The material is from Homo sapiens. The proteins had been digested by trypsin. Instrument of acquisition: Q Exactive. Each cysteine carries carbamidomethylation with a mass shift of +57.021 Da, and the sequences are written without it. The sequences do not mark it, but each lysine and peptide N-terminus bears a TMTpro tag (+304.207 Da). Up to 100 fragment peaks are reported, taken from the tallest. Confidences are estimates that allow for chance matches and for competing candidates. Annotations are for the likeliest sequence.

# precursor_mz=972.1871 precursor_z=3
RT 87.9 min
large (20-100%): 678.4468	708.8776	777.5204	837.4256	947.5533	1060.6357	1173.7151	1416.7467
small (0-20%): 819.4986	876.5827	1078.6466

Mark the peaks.
678.4468 is y3 +LNK, 777.5204 is y4 +V, 876.5827 is y5 +V, 1078.6466 is y7 +SD, 819.4986 is b5, 947.5533 is b6 +Q, 1060.6357 is b7 +L, 1173.7151 is b8 +L, 1416.7467 is b9 +Y(ph)

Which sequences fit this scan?
LINSSQLLY(ph)QEYSDVVLNK
Probability: 95%

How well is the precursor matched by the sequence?
+0.3 ppm, based on a calculated m/z of 972.1868.

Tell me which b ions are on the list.
b5, b6, b7, b8 and b9.